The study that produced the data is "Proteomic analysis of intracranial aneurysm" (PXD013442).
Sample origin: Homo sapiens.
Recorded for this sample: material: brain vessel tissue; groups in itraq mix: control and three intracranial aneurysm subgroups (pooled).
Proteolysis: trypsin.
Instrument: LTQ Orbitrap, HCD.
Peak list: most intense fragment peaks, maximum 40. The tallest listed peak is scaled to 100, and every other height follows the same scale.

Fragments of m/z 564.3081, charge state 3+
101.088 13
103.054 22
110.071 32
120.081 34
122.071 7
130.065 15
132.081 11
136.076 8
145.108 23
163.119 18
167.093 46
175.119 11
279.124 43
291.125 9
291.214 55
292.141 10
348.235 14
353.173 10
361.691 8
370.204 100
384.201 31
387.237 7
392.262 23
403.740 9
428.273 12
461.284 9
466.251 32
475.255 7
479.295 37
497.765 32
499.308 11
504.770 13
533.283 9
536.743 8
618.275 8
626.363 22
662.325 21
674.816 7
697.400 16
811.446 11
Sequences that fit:
- [iTRAQ4plex]-IEWH[Carbamidomethyl]LNAFSTK[iTRAQ4plex], probability 75%
Marked peaks:
m/z 291.21: y1
m/z 479.30: y3
m/z 120.08: F immonium
m/z 110.07: H immonium
m/z 497.77: b6^2+
m/z 384.20: b4^2+
m/z 145.11: intact tag
m/z 392.26: y2
m/z 626.36: y4
m/z 697.40: y5
m/z 811.45: y6
m/z 461.28: y3-H2O
m/z 533.28: b7^2+
m/z 387.24: b2